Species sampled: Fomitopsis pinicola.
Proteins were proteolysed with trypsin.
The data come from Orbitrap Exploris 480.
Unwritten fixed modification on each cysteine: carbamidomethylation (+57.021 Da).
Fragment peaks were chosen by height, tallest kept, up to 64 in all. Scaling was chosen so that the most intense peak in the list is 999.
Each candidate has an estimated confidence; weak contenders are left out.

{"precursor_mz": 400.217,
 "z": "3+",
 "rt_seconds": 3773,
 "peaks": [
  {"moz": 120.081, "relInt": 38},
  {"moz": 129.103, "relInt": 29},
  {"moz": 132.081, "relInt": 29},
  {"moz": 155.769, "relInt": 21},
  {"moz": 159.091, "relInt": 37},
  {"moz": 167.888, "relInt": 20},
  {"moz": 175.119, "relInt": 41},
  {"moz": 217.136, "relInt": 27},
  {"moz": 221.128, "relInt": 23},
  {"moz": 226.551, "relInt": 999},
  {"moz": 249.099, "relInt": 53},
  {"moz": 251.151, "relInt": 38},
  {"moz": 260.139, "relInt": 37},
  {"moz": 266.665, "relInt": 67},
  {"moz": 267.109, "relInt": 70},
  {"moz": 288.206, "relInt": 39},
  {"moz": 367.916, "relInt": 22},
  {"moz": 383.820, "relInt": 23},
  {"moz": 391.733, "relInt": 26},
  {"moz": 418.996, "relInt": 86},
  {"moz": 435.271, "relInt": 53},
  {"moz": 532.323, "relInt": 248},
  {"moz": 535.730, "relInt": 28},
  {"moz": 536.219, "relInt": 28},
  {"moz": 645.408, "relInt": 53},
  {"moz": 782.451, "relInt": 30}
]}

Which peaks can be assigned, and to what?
{"immonium F": 120.081, "immonium W": 159.091, "y1": 175.119, "a2": 260.139, "y4++": 266.665, "y2": 288.206, "y6++": 391.733, "y3": 435.271, "y4": 532.323, "y5": 645.408}

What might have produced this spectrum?
TWEHLPFIR
Match confidence: 99%

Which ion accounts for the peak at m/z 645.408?
The ion observed at m/z 645.408 is y5. It represents the last 5 residues (LPFIR), charge 1+.

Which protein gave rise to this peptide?
Oxidoreductase (DAEQUDRAFT_732969, A0A165LAW5, Daedalea quercina), residues 286 to 294; number of other genes with the same peptide: 1.

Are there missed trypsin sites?
No, none.